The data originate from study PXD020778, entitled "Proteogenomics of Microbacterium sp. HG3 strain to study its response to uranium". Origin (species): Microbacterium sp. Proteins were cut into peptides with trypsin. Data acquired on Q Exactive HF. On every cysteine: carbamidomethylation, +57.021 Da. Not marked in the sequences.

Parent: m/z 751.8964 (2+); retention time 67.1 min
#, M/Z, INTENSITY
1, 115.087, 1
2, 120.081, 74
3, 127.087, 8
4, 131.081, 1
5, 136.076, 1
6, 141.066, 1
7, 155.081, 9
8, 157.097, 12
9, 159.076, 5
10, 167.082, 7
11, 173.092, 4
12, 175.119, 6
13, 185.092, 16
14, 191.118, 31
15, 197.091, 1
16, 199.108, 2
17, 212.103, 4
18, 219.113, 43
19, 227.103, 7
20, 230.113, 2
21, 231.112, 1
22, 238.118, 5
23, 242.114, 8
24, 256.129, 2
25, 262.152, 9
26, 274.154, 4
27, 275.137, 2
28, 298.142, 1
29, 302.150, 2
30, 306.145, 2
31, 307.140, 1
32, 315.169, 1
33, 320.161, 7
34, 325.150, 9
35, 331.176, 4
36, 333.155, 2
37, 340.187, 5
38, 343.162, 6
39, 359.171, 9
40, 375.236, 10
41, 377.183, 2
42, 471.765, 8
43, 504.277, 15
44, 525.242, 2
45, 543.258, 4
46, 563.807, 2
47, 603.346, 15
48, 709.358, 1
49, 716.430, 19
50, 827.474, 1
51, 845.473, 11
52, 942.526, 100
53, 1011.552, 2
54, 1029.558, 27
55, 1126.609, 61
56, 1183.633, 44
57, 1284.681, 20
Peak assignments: 175.119 y1; 262.152 y2; 375.236 y3; 504.277 y4; 603.346 y5; 716.430 y6; 845.473 y7; 942.526 y8; 471.765 y8++; 1029.558 y9; 1126.609 y10; 563.807 y10++; 1183.633 y11; 1284.681 y12; 219.113 b2; 320.161 b3; 377.183 b4; 1011.552 y9-H2O; 302.150 b3-H2O; 359.171 b4-H2O; 543.258 b6-H2O; 191.118 a2; 127.087 int GP-CO; 131.081 int TG-CO; 141.066 int TG-H2O; 155.081 int GP; 157.097 int PS-CO; 159.076 int TG; 167.082 int PS-H2O; 173.092 int AT; 185.092 int PS; 199.108 int PE-CO; 212.103 int ATG-H2O; 227.103 int PE; 230.113 int ATG; 238.118 int TGP-H2O; 242.114 int GPS; 256.129 int TGP; 340.187 int PEL; 343.162 int TGPS; 120.081 imm F
Peptide matches:
- FATGPSPELVELSR [99%]
Modified residues: none; Bond coverage: 12 of 13; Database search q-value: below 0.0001; Protein match: Argininosuccinate lyase (argH, A0AAD3X464); Protein positions: 19-32; Observed mass: 1501.778 Da